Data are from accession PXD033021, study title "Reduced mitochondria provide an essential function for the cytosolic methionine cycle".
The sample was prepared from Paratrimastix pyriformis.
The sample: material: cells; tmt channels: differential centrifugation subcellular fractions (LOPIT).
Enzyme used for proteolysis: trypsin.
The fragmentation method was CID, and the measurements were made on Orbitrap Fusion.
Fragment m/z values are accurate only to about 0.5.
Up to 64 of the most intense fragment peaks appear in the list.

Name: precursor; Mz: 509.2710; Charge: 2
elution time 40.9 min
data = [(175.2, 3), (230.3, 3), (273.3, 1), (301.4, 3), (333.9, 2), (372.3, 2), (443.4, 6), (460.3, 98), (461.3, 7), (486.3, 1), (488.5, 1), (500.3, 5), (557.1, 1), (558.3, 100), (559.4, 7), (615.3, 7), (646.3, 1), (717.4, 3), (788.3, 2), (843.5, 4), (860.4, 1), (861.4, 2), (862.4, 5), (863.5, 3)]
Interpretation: [TMT6plex]-AAADGPMR
Posterior probability: 0.99
Mass error: -0.2 ppm; Matched intensity: 91%; Cleavages seen: 6 of 7; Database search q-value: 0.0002; Organism: Paratrimastix pyriformis; Precursor neutral mass: 1016.527 Da; Order not fixed by the main ion series: P6-M7
Peak annotations: y1 175.2 | b1 301.4 | b2 372.3 | b3 443.4 | y4 460.3 | y4 13C 461.3 | parent-H2O 2+ 500.3 | b4 558.3 | b4 13C 559.4 | b5 615.3 | y7 717.4 | b7 843.5